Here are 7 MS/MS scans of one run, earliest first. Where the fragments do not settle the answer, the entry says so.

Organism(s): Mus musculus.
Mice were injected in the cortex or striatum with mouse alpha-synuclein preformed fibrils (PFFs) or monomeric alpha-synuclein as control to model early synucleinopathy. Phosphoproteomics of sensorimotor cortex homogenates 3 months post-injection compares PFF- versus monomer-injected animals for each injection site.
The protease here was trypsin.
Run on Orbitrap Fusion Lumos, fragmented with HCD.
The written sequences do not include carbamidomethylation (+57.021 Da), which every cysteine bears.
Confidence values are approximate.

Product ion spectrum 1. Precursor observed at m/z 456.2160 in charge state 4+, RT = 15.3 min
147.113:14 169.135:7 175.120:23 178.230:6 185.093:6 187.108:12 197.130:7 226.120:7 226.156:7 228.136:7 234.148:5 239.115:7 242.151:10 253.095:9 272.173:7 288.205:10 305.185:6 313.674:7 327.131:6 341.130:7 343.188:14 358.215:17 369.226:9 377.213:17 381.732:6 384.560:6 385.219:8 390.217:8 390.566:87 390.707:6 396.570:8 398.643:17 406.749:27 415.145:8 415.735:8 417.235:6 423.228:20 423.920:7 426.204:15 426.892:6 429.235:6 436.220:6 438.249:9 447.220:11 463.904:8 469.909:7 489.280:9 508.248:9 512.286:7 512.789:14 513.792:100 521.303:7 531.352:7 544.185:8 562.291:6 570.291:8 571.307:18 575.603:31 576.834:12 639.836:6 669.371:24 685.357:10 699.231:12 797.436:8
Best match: PSDDEHDPVDSISRPR, probability 99%
Observed mass: 1820.835 Da
Residues whose order the peaks leave open: P8-V9, S11-R14
Fragment matches:
  175.120 y1
  185.093 b2
  272.173 y2
  341.130 b6++
  358.215 y6++
  398.643 b7++
  415.145 b4
  415.735 y7++
  426.892 y11+++
  469.909 y12+++
  508.248 y13+++
  513.792 y9++
  544.185 b5
  562.291 y10-H2O++
  571.307 y10++
  575.603 y15+++
  639.836 y11++

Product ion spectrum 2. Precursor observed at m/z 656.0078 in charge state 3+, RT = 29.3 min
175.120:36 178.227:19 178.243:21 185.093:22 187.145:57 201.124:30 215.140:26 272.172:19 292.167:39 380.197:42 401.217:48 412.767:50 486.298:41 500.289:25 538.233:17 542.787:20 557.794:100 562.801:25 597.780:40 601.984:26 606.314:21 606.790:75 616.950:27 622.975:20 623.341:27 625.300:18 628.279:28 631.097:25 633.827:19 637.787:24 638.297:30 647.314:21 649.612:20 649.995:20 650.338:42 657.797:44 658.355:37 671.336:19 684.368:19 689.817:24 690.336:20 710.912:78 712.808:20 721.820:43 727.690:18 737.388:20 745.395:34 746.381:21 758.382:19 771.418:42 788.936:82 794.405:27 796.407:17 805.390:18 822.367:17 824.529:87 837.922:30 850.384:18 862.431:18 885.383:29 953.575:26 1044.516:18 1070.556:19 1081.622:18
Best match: YKSS[+79.9663]PEIQEPIKPLEK, probability 75% / YKS[+79.9663]SPEIQEPIKPLEK, probability 10%
Observed mass: 1965.002 Da
Fragment matches (top candidate):
  292.167 b2
  412.767 y7++
  486.298 y4
  623.341 precursor-H3PO4+++
  649.995 precursor-H2O+++
  650.338 precursor-NH3+++
  710.912 y12++
  788.936 y14-H3PO4++
  794.405 y13++
  824.529 y7
  837.922 y14++
  885.383 b7
  953.575 y8
  1044.516 b9-H3PO4
  1081.622 y9

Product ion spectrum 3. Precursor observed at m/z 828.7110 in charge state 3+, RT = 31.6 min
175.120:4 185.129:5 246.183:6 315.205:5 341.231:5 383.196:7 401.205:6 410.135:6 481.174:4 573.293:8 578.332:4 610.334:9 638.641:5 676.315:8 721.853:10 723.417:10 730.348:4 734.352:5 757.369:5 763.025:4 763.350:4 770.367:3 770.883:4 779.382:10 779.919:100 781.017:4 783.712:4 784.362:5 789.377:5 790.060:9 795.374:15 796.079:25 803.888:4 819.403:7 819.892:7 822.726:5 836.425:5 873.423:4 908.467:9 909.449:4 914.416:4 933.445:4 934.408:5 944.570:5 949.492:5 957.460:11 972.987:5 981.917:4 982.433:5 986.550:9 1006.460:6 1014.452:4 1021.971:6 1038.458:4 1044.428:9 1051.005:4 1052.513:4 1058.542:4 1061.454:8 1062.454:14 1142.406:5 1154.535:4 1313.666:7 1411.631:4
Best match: LATGEPAS[+79.9663]PHDSLGHSGLPPS[+79.9663]PAK at M+1, probability 60% / LATGEPASPHDS[+79.9663]LGHSGLPPS[+79.9663]PAK at M+1, probability 25% / LATGEPASPHDSLGHS[+79.9663]GLPPS[+79.9663]PAK at M+1, probability 5%
Observed mass: 2483.111 Da (M+1 peak)
Fragment matches (top candidate):
  185.129 b2
  315.205 y3
  578.332 y6-H3PO4
  676.315 y6
  770.367 b16-H3PO4++
  789.377 y7
  933.445 y9
  957.460 y19-H3PO4++
  1021.971 y20-H3PO4++
  1052.513 y10-H2O
  1062.454 y20-NH3++

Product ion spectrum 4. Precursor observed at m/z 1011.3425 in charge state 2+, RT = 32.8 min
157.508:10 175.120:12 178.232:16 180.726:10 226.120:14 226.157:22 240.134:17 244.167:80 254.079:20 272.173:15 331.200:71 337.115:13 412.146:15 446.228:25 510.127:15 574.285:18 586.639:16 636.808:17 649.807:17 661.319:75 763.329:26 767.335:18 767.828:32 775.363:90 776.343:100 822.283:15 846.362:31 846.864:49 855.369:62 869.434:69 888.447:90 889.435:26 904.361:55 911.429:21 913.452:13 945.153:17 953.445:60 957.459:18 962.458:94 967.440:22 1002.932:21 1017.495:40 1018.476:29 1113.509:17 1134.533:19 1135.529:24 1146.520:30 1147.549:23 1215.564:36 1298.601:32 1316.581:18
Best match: SAS[+79.9663]S[+79.9663]DTS[+79.9663]EELNSQDSPK, probability 35% / S[+79.9663]ASS[+79.9663]DTS[+79.9663]EELNSQDSPK, probability 20% / S[+79.9663]AS[+79.9663]SDTS[+79.9663]EELNSQDSPK, probability 15% / SAS[+79.9663]S[+79.9663]DT[+79.9663]SEELNSQDSPK, probability 5%
Observed mass: 2020.670 Da
Fragment matches (top candidate):
  226.157 y2-H2O
  244.167 y2
  331.200 y3
  446.228 y4
  510.127 b5-H3PO4
  574.285 y5
  661.319 y6
  775.363 y7
  888.447 y8
  1017.495 y9
  1215.564 y11-H3PO4

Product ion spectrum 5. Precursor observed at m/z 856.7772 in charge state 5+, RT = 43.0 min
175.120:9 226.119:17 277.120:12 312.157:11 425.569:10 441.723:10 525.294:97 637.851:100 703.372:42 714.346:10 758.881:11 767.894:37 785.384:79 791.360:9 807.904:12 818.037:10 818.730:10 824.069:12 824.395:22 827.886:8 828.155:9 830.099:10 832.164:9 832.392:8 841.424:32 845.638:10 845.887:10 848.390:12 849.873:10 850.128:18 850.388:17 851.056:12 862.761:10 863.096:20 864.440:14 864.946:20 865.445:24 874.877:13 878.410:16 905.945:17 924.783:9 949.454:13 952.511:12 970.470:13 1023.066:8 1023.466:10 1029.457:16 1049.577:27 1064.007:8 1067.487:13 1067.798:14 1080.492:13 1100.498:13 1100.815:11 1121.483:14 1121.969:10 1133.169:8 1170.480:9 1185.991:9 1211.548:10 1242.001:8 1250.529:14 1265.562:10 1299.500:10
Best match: GSGEKPASAPVDDTES[+79.9663]LHS[+79.9663]QGEEEFEMPQPPHGHVLHR at M+1, probability 45% / GSGEKPASAPVDDT[+79.9663]ESLHS[+79.9663]QGEEEFEMPQPPHGHVLHR at M+1, probability 25% / GSGEKPASAPVDDT[+79.9663]ES[+79.9663]LHSQGEEEFEMPQPPHGHVLHR at M+1, probability 20%
Observed mass: 4278.850 Da (M+1 peak)
Fragment matches (top candidate):
  175.120 y1
  226.119 internal-PQ
  277.120 internal-EF
  312.157 internal-PVD
  425.569 y11+++
  441.723 b10++
  525.294 y9++
  637.851 y11++
  703.372 y12++
  714.346 b8
  758.881 y13-H2O++
  767.894 y13++
  785.384 b9
  841.424 y14++
  905.945 y15++
  970.470 y16++
  1049.577 y9
  1121.483 b22-H3PO4++
  1170.480 b22++
  1185.991 b23-H3PO4++
  1211.548 b13
  1250.529 b24-H3PO4++
  1299.500 b24++

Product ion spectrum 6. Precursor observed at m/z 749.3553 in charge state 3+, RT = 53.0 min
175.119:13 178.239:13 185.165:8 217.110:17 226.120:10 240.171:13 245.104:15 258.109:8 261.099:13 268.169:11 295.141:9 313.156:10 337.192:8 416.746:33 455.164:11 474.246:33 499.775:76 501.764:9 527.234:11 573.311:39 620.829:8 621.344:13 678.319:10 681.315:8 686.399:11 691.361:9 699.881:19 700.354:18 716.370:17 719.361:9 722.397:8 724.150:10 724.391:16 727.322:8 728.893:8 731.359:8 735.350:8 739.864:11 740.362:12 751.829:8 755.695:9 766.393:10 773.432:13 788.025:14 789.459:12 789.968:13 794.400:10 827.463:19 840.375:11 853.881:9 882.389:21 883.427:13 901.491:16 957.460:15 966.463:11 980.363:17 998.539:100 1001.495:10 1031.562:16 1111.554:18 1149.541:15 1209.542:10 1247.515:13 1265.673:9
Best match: QSGT[+79.9663]PPGM[+15.9949]GAPGIPGASIVGGAGGR at M+1, probability 75% / QS[+79.9663]GTPPGM[+15.9949]GAPGIPGASIVGGAGGR at M+1, probability 15%
Observed mass: 2245.044 Da (M+1 peak)
Fragment matches (top candidate):
  175.119 y1
  226.120 internal-GAP
  268.169 internal-PGI
  474.246 y6
  499.775 y12++
  527.234 internal-PPGM[+15.9949]GA
  573.311 y7
  686.399 y8
  716.370 precursor-H3PO4+++
  773.432 y9
  882.389 b10-H3PO4
  901.491 y11
  980.363 b10
  998.539 y12
  1149.541 b13-H3PO4
  1247.515 b13

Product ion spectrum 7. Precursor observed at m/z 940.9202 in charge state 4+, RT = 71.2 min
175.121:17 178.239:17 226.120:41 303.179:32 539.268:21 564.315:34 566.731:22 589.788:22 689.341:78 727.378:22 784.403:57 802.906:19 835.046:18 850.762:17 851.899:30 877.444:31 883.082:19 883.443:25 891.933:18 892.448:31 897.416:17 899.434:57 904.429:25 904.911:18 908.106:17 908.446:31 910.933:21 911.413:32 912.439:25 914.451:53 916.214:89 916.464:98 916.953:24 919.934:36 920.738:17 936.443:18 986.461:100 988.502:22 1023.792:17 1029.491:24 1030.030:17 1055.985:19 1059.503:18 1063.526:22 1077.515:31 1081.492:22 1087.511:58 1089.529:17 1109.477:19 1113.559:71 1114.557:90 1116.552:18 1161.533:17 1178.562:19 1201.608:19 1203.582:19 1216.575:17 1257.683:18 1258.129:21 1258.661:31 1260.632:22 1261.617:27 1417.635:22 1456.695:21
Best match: RPYTGNPQYTY[+79.9663]NNWSPPVQSNETSN[+0.9840]GYFLER, probability 90%
Observed mass: 3759.652 Da
Residues whose order the peaks leave open: R1-N6, P7-Q8, Y11-S15, P16-Q19, S20-N21, F28-E30
Fragment matches:
  175.121 y1
  539.268 b9++
  564.315 y4
  589.788 b10++
  689.341 b6
  727.378 y5
  784.403 y6
  897.416 b8-NH3
  899.434 y7
  910.933 y16-H2O++
  911.413 y16-NH3++
  914.451 b8
  919.934 y16++
  986.461 y8
  1059.503 b9-H2O
  1077.515 b9
  1087.511 y9
  1161.533 b10-NH3
  1178.562 b10
  1216.575 y10
  1417.635 y12